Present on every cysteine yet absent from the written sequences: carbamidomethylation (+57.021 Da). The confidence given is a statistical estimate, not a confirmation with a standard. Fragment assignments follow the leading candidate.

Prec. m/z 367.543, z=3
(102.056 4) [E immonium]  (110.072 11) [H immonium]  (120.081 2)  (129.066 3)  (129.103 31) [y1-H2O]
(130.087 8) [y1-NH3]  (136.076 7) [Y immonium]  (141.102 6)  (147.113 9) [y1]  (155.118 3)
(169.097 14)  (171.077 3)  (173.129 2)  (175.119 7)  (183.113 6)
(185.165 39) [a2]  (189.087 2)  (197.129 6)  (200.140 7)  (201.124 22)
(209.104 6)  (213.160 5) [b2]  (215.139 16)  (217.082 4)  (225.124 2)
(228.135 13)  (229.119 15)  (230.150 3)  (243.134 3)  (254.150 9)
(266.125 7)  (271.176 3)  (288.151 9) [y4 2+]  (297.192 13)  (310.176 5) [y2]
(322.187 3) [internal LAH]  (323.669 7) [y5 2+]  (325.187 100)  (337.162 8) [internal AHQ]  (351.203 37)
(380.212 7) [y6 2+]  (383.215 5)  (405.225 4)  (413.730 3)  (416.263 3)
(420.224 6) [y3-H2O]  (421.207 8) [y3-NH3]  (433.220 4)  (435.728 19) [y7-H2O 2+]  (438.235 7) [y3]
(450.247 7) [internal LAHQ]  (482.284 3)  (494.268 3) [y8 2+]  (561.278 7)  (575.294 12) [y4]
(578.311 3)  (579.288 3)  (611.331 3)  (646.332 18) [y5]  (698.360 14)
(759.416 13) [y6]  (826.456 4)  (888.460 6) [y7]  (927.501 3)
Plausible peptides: {"LVELAHQYK": "99%"}
Calculated mass: 1099.6026 Da
Protein: Apolipoprotein B-100 (APOB, P04114)
Location: 2361-2369
Protein's organism: Homo sapiens
Residues whose order the peaks leave open: none

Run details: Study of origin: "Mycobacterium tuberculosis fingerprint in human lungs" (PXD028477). Species in the dataset: Homo sapiens and Mycobacterium tuberculosis H37Rv. EBC lyophilised; 35 µg protein in 5% SDS, TCEP/chloroacetamide, S-Trap trypsin digestion; nanoLC C18 50 cm, 60 min gradient, Q Exactive HF-X DDA top12 HCD; Mascot search against human and M. tuberculosis H37Rv. Sample details: material: exhaled breath condensate; extract: total protein, trypsin digest. Enzyme: trypsin. Instrument: Q Exactive HF-X.